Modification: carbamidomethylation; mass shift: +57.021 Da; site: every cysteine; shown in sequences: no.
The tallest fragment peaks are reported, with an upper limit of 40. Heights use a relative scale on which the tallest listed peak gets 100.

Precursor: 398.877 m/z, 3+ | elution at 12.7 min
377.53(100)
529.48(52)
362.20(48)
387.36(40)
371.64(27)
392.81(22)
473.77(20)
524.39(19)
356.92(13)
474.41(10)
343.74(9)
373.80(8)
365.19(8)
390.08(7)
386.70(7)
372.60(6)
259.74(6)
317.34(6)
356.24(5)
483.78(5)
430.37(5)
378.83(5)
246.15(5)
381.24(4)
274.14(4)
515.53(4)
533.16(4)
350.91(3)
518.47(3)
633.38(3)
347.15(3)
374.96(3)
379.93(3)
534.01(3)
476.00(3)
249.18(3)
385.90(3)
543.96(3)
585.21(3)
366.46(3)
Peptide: M[Oxidation]TSLIDKNTR
ID confidence: 99%
Chemical formula: C48H87N15O18S | Share of listed intensity explained: 15% | Bond coverage: 4 of 9 | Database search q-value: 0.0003 | Neutral mass: 1193.609 Da
Fragment ions:
249.18  b2
390.08  y3
392.81  p-H2O^3
473.77  y8^2
524.39  y9^2
633.38  y5

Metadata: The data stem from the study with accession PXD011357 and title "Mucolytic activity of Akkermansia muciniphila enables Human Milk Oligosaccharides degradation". The material is from Akkermansia muciniphila ATCC BAA-835. The study asks whether Akkermansia muciniphila can grow on human milk and degrade human milk oligosaccharides using its mucin-degrading enzymes. Label-free proteomics compared cells grown in basal medium with purified mucin (15 h) against cells grown with 10% human milk (48 h), with 4 biological replicates each and each gel lane cut into three slices. Experimental condition: strain: Muc T (ATCC BAA-835); material: cells; genotype: wild type; medium: basal medium with 0.5% purified mucin; time: 15 h. The protein sample was treated with trypsin for digestion. Mass spectrometer: LTQ Orbitrap. Fragmentation method: CID. MS2 resolution: low (0.5 m/z tolerance).